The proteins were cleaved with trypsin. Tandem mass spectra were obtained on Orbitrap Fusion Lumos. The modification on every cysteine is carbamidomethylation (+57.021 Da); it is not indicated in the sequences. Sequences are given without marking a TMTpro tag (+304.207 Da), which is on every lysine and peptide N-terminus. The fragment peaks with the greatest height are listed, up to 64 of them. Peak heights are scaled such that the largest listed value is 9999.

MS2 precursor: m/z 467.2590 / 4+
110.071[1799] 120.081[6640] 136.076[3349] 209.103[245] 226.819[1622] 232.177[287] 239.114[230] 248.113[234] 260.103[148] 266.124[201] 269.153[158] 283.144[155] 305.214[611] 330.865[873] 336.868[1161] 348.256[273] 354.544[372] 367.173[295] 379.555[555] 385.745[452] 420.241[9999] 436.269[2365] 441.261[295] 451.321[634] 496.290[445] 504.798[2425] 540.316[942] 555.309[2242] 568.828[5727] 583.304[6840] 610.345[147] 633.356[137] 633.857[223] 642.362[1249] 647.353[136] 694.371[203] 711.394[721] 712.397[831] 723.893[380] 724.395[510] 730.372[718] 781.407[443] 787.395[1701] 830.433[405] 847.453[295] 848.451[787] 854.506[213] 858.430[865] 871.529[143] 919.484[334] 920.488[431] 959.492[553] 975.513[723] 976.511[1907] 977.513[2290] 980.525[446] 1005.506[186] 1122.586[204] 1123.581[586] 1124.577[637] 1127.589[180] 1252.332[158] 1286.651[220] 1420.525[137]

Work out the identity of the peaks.
b1	420.24
b2	583.30
F immonium	120.08
y7++	568.83
Y immonium	136.08
y5++	504.80
y4++	436.27
a2	555.31
H immonium	110.07
b4	787.40
y8++	642.36
y5+++	336.87
y6++	540.32
b5	858.43
b3	730.37
whole tag	305.21
y7+++	379.56
y9++ isotope	724.40
y3++	385.75
y5-NH3++	496.29
a5	830.43
y9++	723.89
GAHT internal	367.17
AH internal	209.10
HT internal	239.11
y4-NH3	854.51
GAH internal	266.12
y4	871.53
y8-H2O++	633.36

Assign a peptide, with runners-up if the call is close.
DYFGAHTYKR (0.99)

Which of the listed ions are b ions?
b1, b2, b3, b4 and b5.

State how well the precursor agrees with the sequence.
Calc. m/z 467.2593, error -0.7 ppm.

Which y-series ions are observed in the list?
y3, y4, y5, y6, y7, y8 and y9.